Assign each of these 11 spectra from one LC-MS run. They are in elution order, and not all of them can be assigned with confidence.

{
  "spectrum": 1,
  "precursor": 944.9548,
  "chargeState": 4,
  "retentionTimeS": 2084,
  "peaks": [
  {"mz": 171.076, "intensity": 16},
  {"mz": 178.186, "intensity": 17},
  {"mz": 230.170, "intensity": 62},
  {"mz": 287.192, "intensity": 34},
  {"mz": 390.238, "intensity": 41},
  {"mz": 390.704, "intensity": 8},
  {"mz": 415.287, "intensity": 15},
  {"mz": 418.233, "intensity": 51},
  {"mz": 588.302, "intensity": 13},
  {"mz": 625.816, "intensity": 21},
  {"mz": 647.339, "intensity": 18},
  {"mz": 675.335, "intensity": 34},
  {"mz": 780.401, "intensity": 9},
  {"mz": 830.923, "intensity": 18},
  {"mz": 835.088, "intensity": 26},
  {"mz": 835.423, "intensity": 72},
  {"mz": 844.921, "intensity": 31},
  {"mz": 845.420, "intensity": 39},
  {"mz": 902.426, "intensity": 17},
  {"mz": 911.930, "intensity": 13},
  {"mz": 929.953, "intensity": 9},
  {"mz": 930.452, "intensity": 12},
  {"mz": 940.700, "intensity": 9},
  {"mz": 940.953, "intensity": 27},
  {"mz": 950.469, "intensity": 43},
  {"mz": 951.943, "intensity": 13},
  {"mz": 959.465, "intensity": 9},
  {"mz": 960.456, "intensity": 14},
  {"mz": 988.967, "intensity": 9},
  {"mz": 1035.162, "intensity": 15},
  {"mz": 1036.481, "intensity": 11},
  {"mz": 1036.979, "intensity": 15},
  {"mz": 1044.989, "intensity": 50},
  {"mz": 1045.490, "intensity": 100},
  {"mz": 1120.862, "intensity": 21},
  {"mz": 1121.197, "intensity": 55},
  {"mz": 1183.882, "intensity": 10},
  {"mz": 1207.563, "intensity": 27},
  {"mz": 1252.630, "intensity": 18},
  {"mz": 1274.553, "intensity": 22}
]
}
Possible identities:
- (tmt)-GMP(ox)GSP(ox)GGP(ox)GSDGK(tmt)P(ox)GPP(ox)GSQGESGRP(ox)GPP(ox)GPSGPR (prob. 40%)
Neutral mass: 3775.790 Da
Peak labels:
171.076: int P(ox)G
230.170: cleaved tag
287.192: b1
390.238: a2
390.704: y8²⁺
415.287: int GK(tmt)
418.233: b2
588.302: b4
625.816: y13²⁺
647.339: a5
675.335: b5
780.401: y8
835.088: y24³⁺
835.423: y24³⁺ isotope
844.921: b14²⁺
845.420: b14²⁺ isotope
902.426: b8
929.953: b16²⁺
930.452: b16²⁺ isotope
940.700: parent-NH3⁴⁺
940.953: parent-NH3⁴⁺ isotope
950.469: y10
1036.481: y22-NH3²⁺
1036.979: y22-NH3²⁺ isotope
1044.989: y22²⁺
1045.490: y22²⁺ isotope
1121.197: b32³⁺
1274.553: b12

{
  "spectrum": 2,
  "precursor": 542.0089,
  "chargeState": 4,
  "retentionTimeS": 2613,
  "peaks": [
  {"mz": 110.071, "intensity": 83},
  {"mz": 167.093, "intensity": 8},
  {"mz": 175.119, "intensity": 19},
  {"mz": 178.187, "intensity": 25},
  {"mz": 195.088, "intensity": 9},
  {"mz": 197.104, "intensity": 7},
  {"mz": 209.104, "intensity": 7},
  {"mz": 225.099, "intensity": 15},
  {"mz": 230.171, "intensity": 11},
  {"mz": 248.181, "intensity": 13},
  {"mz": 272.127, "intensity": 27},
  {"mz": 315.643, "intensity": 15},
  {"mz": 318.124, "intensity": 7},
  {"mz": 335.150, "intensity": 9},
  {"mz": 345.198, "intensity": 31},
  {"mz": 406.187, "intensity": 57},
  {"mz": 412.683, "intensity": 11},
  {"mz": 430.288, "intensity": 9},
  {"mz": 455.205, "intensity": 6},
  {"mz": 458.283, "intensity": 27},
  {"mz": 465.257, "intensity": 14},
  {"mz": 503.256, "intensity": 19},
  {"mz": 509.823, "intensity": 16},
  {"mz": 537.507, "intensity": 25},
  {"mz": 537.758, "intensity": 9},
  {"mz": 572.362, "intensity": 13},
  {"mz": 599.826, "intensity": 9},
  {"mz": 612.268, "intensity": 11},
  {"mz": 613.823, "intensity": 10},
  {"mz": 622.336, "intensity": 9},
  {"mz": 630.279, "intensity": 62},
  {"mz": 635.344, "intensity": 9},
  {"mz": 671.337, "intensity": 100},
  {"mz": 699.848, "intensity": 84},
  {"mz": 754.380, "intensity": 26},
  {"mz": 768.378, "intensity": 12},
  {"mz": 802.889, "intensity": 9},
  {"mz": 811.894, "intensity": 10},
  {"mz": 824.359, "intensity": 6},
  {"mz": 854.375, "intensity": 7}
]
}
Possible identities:
- (tmt)-DLPW(diox)RPAEDGHSHAC(cam)R (prob. 85%)
Calculated monoisotopic mass: 2164.0071 Da | Source protein: Laminin subunit beta-2 (LAMB2, P55268) | Neutral mass: 2164.006 Da | Order not fixed by the main ion series: P3-R5, P6-E8
Peak labels:
110.071: immonium H
167.093: int GH-CO
175.119: y1
195.088: int GH
197.104: int HS-CO
209.104: int HA
225.099: int HS
230.171: cleaved tag
272.127: y4²⁺
315.643: y5²⁺
318.124: y2-NH3
335.150: y2
345.198: b1
406.187: y3
412.683: y7²⁺
430.288: a2
458.283: b2
465.257: b5²⁺
537.507: parent-H2O⁴⁺
537.758: parent-NH3⁴⁺
612.268: y5-H2O
613.823: b8²⁺
630.279: y5
671.337: b9²⁺
699.848: b10²⁺
768.378: b11²⁺
802.889: b12-H2O²⁺
811.894: b12²⁺
824.359: y7
854.375: y14²⁺

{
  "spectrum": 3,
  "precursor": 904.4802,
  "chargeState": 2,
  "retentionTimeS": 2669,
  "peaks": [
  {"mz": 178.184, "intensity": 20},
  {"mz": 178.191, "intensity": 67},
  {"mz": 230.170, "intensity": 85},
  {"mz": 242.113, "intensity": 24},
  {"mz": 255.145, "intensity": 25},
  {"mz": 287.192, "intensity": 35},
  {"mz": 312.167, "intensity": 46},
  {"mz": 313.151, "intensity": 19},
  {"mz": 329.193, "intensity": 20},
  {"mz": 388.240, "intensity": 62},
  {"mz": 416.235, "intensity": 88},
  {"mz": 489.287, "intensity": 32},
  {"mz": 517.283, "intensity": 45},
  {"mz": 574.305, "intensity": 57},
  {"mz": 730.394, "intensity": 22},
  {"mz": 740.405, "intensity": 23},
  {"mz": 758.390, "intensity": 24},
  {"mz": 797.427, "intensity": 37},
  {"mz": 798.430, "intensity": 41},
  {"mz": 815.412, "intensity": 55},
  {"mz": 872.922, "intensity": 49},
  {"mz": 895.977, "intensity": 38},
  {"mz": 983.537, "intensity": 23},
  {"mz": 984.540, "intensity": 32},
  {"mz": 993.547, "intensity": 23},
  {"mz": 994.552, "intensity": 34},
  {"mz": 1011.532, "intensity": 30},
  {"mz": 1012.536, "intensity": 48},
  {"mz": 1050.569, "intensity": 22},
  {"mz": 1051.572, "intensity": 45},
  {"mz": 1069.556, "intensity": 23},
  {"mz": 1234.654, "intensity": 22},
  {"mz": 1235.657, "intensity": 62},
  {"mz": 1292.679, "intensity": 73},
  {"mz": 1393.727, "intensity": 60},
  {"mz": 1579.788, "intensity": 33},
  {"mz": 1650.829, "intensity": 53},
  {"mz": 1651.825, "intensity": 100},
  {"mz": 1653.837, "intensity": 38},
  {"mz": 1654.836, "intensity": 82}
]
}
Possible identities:
- (tmt)-GETGPSGPVGP(ox)AGAVGPR (prob. 70%)
Neutral mass: 1806.946 Da
Peak labels:
230.170: cleaved tag
242.113: int GPS
255.145: y2-NH3
287.192: b1
312.167: y3-NH3
313.151: int P(ox)AGA
329.193: y3
388.240: a2
416.235: b2
489.287: a3
517.283: b3
574.305: b4
730.394: a6
740.405: y8
758.390: b6
797.427: y9
815.412: b7
983.537: a9
993.547: y11
1011.532: b9
1050.569: y12
1234.654: y14

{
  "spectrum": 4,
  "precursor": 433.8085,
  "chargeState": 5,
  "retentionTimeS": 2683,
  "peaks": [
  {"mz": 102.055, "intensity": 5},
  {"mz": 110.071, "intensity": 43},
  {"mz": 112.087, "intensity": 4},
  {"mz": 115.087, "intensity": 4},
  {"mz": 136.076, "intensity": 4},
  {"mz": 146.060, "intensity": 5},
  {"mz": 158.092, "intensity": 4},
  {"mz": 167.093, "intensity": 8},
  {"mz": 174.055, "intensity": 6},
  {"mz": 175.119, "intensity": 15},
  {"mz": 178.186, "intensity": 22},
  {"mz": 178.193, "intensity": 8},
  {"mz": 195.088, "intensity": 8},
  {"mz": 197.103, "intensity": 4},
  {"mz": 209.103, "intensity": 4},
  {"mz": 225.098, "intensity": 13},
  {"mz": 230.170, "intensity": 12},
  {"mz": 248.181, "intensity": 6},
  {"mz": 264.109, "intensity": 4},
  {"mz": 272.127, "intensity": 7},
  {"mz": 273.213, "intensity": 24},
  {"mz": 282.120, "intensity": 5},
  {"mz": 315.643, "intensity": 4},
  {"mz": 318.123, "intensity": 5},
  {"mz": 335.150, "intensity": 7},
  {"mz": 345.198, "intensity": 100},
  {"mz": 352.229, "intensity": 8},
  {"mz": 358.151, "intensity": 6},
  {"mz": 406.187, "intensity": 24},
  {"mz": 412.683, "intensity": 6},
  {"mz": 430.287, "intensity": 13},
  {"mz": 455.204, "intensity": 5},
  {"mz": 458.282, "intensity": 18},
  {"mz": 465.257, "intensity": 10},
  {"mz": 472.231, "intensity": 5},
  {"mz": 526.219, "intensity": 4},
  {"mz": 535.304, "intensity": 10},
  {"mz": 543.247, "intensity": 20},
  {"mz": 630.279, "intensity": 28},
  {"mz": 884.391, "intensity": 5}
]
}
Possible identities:
- (tmt)-DLPW(diox)RPAEDGHSHAC(cam)R (prob. 85%)
Calculated monoisotopic mass: 2164.0071 Da | Source protein: Laminin subunit beta-2 (LAMB2, P55268) | Neutral mass: 2164.006 Da | Order not fixed by the main ion series: P3-R5, P6-D9, G10-H11
Peak labels:
102.055: immonium E
110.071: immonium H
112.087: immonium R-NH3
158.092: y1-NH3
167.093: int GH-CO
175.119: y1
195.088: int GH
197.103: int HS-CO
209.103: int HA
225.098: int HS
230.170: cleaved tag
264.109: int GHS-H2O
272.127: y4²⁺
282.120: int GHS
315.643: y5²⁺
318.123: y2-NH3
335.150: y2
345.198: b1
406.187: y3
412.683: y7²⁺
430.287: a2
458.282: b2
465.257: b5²⁺
472.231: int PW(diox)R
526.219: y4-NH3
543.247: y4
630.279: y5

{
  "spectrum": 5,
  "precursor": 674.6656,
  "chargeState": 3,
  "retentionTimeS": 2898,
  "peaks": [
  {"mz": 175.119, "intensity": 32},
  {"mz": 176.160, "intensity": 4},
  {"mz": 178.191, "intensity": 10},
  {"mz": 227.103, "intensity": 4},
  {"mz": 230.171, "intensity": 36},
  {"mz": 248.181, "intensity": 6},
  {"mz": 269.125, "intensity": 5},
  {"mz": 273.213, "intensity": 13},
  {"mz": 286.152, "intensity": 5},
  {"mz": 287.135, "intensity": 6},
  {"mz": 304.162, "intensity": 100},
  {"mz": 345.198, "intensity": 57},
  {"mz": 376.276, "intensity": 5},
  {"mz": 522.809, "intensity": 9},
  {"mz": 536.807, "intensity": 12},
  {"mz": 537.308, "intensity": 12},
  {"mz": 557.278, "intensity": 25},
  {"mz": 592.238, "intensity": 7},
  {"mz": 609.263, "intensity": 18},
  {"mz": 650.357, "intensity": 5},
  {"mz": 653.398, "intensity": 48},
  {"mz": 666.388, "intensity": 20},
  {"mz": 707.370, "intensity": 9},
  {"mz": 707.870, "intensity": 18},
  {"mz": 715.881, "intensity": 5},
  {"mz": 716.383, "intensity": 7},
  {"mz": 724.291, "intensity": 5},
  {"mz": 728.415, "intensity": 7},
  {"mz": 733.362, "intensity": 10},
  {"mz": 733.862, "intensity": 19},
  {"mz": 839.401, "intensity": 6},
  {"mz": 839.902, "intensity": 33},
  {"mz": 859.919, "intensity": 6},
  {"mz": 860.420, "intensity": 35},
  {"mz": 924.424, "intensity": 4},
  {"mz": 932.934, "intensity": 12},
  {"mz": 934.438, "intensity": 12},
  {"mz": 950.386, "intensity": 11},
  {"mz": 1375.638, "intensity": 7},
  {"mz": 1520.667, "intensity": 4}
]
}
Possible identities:
- (tmt)-DPDASK(tmt)PEDW(kyn)DER (prob. 90%)
Calculated monoisotopic mass: 2020.9744 Da | Source protein: Calreticulin (CALR, P27797) | Neutral mass: 2020.975 Da | Order not fixed by the main ion series: P2-D3, A4-K6, P7-E8, W10-D11
Peak labels:
175.119: y1
227.103: int PE
230.171: cleaved tag
286.152: y2-H2O
287.135: y2-NH3
304.162: y2
345.198: b1
536.807: b6²⁺
537.308: b6²⁺ isotope
557.278: b3
592.238: y4-NH3
609.263: y4
707.370: b9²⁺
724.291: y5
728.415: int PDASK(tmt)
733.362: y10²⁺
839.401: y12²⁺
859.919: b11²⁺
950.386: y7

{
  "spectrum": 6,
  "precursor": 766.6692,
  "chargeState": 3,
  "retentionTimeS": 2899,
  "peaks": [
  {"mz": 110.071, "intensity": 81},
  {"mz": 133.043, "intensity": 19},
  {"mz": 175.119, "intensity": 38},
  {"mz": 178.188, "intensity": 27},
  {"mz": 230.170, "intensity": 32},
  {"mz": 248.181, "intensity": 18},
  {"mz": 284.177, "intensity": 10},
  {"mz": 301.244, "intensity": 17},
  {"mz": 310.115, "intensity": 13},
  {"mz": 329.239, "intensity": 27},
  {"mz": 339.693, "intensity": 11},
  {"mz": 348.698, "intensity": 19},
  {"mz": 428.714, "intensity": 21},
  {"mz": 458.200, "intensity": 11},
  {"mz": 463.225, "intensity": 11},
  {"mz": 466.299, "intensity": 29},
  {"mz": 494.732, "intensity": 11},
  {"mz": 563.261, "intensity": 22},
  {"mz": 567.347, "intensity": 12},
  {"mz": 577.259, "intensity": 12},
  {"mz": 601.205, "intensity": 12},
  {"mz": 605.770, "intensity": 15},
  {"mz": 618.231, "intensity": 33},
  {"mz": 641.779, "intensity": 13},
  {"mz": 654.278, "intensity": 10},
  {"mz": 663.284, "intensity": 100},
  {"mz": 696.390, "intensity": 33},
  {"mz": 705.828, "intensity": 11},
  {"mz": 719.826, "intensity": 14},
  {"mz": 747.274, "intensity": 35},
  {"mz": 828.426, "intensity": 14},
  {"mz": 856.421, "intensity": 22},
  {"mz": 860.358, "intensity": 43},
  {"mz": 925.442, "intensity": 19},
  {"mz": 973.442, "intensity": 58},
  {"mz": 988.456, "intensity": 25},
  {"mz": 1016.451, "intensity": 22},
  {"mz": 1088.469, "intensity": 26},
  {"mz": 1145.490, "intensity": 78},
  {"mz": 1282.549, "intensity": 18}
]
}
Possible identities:
- (tmt)-VHTEC(cam)C(cam)HGDLLEC(cam)AD(-h2o)DR (prob. 45%)
- (tmt)-VHTEC(cam)C(cam)HGDLLEC(cam)ADD(-h2o)R (prob. 45%)
Localization is not certain.
Source protein: Albumin (ALB, P02768) | Neutral mass: 2296.986 Da
Peak labels (best match):
110.071: immonium H
133.043: immonium C(cam)
175.119: y1
230.170: cleaved tag
284.177: b3²⁺
301.244: a1
310.115: int HGD
329.239: b1
339.693: b4-H2O²⁺
348.698: b4²⁺
428.714: b5²⁺
458.200: y4
466.299: b2
567.347: b3
577.259: b7²⁺
601.205: y5-NH3
605.770: b8²⁺
618.231: y5
641.779: y11²⁺
654.278: b9-H2O²⁺
663.284: b9²⁺
696.390: b4
719.826: b10²⁺
747.274: y6
828.426: a5
856.421: b5
860.358: y7
973.442: y8
988.456: a6
1016.451: b6
1088.469: y9
1145.490: y10
1282.549: y11

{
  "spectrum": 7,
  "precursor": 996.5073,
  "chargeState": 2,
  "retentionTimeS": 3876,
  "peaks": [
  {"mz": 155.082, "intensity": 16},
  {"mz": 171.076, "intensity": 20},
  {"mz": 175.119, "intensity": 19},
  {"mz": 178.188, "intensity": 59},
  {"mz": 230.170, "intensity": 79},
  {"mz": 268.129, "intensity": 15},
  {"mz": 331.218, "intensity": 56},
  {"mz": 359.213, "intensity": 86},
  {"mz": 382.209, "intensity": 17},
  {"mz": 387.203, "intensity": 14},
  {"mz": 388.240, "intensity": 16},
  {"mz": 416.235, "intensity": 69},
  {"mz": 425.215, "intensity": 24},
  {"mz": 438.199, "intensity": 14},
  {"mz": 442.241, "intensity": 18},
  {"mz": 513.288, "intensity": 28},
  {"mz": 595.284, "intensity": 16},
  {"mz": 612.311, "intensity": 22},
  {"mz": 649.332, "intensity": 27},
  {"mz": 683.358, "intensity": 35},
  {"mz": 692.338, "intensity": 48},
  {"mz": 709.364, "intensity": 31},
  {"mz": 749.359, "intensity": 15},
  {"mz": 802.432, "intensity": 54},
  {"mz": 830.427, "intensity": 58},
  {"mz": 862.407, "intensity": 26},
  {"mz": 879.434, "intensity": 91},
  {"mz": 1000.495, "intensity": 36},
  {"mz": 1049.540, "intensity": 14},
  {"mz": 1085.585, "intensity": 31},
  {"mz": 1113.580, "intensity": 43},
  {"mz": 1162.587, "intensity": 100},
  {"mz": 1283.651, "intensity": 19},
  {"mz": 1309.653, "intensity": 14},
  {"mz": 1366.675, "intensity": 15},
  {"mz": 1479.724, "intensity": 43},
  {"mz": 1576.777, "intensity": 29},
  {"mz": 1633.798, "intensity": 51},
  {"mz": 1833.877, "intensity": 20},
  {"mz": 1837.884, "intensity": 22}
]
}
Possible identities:
- (tmt)-EGPP(ox)GFP(ox)GLP(ox)GPP(ox)GPP(ox)GR (prob. 70%)
Neutral mass: 1991.000 Da
Peak labels:
155.082: int GP
171.076: int P(ox)G
175.119: y1
230.170: cleaved tag
268.129: int GPP(ox)
331.218: a1
359.213: b1
388.240: a2
416.235: b2
425.215: y4-NH3
438.199: int P(ox)GPP(ox)G
442.241: y4
513.288: b3
595.284: y6-NH3
612.311: y6
683.358: b5
692.338: y7-NH3
709.364: y7
749.359: y8-NH3
802.432: a6
830.427: b6
862.407: y9-NH3
879.434: y9
1000.495: b8
1049.540: y11
1085.585: a9
1113.580: b9
1162.587: y12
1283.651: b11
1309.653: y13
1366.675: y14
1479.724: y15
1576.777: y16
1633.798: y17

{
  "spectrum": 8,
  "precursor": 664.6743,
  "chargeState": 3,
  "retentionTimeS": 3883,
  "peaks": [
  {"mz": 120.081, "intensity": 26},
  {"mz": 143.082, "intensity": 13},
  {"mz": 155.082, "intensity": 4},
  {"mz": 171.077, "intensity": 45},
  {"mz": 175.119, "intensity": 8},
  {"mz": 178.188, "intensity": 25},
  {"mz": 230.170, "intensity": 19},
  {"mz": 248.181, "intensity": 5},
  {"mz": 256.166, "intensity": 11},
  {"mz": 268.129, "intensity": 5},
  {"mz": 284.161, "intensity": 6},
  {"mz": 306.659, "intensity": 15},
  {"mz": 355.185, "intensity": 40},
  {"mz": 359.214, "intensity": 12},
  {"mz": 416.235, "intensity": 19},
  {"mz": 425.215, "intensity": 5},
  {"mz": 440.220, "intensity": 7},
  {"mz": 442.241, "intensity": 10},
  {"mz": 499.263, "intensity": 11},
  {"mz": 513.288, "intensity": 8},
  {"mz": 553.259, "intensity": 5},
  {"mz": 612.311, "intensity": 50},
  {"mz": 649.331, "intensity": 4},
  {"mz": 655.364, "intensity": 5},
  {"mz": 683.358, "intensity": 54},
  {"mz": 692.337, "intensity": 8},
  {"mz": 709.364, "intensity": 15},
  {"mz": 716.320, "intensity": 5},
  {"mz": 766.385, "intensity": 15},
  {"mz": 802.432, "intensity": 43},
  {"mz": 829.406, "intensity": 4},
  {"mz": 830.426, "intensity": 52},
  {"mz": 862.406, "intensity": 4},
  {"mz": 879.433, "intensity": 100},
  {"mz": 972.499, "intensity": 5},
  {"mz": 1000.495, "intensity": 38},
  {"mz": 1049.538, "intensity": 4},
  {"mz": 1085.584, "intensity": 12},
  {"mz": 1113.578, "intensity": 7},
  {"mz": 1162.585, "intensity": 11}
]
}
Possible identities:
- (tmt)-EGPP(ox)GFP(ox)GLP(ox)GPP(ox)GPP(ox)GR (prob. 70%)
Neutral mass: 1991.001 Da
Peak labels:
120.081: immonium F
143.082: int P(ox)G-CO
155.082: int GP
171.077: int P(ox)G
175.119: y1
230.170: cleaved tag
268.129: int GPP(ox)
284.161: int P(ox)GL
306.659: y6²⁺
355.185: y7²⁺
359.214: b1
416.235: b2
425.215: y4-NH3
440.220: y9²⁺
442.241: y4
499.263: y5
513.288: b3
612.311: y6
655.364: a5
683.358: b5
692.337: y7-NH3
709.364: y7
766.385: y8
802.432: a6
830.426: b6
862.406: y9-NH3
879.433: y9
972.499: a8
1000.495: b8
1049.538: y11
1085.584: a9
1113.578: b9
1162.585: y12

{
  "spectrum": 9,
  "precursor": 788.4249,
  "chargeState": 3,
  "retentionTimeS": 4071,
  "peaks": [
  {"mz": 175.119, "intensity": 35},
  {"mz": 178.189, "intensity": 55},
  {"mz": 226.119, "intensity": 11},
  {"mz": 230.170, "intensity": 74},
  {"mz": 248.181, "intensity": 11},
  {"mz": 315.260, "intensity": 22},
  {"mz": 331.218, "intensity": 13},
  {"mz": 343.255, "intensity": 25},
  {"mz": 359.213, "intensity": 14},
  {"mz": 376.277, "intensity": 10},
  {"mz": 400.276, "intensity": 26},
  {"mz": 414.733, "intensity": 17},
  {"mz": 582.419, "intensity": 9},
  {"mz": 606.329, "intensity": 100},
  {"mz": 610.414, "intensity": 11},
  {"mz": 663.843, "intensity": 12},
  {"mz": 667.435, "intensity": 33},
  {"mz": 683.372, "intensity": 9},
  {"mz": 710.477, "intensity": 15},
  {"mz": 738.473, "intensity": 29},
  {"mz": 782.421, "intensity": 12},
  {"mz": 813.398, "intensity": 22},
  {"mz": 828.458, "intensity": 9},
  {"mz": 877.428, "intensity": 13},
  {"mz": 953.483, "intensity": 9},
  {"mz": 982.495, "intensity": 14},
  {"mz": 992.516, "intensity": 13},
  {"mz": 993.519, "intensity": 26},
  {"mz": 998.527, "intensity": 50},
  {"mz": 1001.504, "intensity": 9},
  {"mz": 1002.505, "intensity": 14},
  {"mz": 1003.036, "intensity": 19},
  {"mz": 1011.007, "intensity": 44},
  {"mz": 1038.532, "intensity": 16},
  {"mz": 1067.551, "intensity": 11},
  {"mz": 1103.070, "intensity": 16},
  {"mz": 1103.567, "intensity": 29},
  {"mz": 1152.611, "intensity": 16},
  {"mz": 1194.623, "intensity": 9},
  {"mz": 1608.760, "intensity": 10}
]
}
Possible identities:
- (tmt)-LGPLGAP(ox)GEDGRP(ox)GP(ox)P(ox)GSIGIR (prob. 70%)
Neutral mass: 2362.253 Da
Peak labels:
175.119: y1
230.170: cleaved tag
315.260: a1
343.255: b1
400.276: b2
414.733: y8²⁺
582.419: a4
606.329: y12²⁺
610.414: b4
663.843: y13²⁺
667.435: b5
683.372: b12²⁺
710.477: a6
738.473: b6
782.421: parent-H2O³⁺
813.398: y16²⁺
828.458: y8
877.428: y18²⁺
953.483: b18²⁺
982.495: y20²⁺
998.527: y10
1001.504: b19-NH3²⁺
1011.007: y21²⁺
1038.532: b20²⁺
1152.611: b10
1194.623: y12-NH3
1608.760: y16-NH3

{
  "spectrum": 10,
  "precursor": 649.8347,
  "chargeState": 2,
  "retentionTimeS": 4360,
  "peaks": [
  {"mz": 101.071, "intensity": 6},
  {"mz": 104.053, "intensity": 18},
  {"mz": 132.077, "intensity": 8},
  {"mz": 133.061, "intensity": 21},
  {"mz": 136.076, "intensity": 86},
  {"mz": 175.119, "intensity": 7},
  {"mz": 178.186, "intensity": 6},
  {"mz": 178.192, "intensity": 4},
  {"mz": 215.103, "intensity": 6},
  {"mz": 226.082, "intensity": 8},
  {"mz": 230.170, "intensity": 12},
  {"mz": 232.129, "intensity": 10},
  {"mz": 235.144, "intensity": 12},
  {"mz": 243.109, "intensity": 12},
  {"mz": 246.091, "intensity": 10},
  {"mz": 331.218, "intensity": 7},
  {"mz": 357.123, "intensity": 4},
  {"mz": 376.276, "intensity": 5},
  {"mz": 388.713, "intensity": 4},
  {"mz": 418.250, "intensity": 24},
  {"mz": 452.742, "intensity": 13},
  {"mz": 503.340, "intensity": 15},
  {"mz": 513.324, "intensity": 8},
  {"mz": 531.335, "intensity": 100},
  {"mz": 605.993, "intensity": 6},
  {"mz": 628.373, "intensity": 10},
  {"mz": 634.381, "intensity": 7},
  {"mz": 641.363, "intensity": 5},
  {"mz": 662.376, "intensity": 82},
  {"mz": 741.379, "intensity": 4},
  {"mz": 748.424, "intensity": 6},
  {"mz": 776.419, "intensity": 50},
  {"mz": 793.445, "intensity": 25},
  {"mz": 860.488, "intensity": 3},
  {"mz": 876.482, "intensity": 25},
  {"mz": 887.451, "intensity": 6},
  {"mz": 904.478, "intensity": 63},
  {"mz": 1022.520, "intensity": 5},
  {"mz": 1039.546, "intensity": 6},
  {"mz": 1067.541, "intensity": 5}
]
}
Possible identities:
- (tmt)-TSLMNQYVN (prob. 99%)
Calculated monoisotopic mass: 1297.6539 Da | Source protein: Ras-related protein Rab-7a (RAB7A, P51149) | Neutral mass: 1297.655 Da | Termini: one end was not made by the enzyme | Order not fixed by the main ion series: none
Peak labels:
101.071: immonium Q
104.053: immonium M
133.061: y1
136.076: immonium Y
215.103: y2-NH3
230.170: cleaved tag
232.129: y2
243.109: int NQ
246.091: int MN
331.218: b1
418.250: b2
503.340: a3
513.324: b3-H2O
531.335: b3
634.381: a4
662.376: b4
748.424: a5
776.419: b5
876.482: a6
887.451: b6-NH3
904.478: b6
1039.546: a7
1067.541: b7

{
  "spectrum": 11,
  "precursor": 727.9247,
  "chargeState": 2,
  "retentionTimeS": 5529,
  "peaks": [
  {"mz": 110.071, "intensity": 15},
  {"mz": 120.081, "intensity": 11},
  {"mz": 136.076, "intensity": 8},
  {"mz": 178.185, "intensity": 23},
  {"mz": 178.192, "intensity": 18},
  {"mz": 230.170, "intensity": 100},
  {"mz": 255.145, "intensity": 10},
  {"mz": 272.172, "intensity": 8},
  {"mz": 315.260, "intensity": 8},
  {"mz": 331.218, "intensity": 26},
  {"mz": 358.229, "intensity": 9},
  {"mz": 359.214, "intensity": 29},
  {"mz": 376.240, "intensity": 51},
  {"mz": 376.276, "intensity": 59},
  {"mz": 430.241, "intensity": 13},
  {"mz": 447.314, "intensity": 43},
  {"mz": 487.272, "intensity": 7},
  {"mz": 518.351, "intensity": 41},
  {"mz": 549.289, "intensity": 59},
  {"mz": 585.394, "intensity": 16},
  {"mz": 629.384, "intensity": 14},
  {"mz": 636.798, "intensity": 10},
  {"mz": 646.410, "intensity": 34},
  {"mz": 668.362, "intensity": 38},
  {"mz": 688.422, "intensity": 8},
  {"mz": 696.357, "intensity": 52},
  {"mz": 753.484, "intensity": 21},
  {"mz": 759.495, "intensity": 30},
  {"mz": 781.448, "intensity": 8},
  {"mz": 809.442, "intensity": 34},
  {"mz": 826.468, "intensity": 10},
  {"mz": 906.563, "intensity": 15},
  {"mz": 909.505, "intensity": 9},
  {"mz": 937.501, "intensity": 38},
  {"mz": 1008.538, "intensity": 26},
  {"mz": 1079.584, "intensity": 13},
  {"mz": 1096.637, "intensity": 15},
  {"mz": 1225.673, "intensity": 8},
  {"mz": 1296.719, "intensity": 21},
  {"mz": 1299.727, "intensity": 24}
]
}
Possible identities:
- (tmt)-EW(kyn)FLQAAK(tmt) (prob. 90%)
Calculated monoisotopic mass: 1453.8335 Da | Source protein: Glucose-6-phosphate isomerase (GPI, P06744) | Neutral mass: 1453.835 Da | Order not fixed by the main ion series: none
Peak labels:
120.081: immonium F
230.170: cleaved tag
331.218: a1
359.214: b1
376.276: y1
447.314: y2
518.351: y3
549.289: b2
629.384: y4-NH3
646.410: y4
668.362: a3
696.357: b3
759.495: y5
781.448: a4
809.442: b4
906.563: y6
909.505: a5
937.501: b5
1008.538: b6
1079.584: b7
1096.637: y7

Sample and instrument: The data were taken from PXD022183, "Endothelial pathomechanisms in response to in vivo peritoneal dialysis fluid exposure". Organism(s): Homo sapiens. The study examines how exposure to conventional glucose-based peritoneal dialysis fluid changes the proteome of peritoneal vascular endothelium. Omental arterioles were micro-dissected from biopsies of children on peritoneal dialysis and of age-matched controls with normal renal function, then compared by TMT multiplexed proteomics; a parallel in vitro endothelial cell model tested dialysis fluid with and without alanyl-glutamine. Digestion was done with trypsin. Fragmentation: HCD; instrument: Q Exactive.